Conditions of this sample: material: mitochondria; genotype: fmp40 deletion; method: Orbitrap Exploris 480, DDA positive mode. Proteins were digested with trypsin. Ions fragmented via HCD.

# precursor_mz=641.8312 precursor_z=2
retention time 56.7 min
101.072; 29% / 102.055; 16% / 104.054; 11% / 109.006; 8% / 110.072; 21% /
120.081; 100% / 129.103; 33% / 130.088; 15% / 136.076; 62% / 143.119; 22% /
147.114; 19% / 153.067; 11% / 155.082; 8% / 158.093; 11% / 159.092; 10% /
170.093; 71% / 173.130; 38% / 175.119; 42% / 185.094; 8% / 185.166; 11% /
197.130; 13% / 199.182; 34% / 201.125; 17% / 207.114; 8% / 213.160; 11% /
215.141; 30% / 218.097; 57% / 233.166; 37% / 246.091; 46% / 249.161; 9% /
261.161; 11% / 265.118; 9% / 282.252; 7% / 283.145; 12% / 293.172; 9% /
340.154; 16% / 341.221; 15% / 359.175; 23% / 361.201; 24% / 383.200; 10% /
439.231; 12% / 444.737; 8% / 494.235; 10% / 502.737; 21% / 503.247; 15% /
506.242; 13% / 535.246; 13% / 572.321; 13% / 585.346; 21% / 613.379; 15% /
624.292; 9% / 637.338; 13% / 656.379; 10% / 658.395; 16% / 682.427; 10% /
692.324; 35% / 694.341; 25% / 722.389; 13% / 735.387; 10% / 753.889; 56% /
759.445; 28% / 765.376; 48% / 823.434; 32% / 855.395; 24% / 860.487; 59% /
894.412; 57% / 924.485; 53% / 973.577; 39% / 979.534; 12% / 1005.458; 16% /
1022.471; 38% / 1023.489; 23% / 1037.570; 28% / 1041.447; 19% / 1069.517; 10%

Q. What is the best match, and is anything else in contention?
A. NMLTTSLM(ox)SIR (99%)

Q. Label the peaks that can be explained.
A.
- y8-CH4SO, 860.487
- a2, 218.097
- y8, 924.485
- b2, 246.091
- y1, 175.119
- y9-CH4SO, 973.577
- y7, 823.434
- y9, 1037.570
- b3, 359.175
- y6, 722.389
- immonium M, 104.054
- y1-NH3, 158.093

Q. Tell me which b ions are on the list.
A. b2 and b3.

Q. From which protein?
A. Mitochondrial escape protein 2 (YME2, P32843), residues 473 to 483.

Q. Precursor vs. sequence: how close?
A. The calculated m/z is 641.8283, so the error is +4.5 ppm.

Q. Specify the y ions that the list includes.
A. y1, y6, y7, y8 and y9.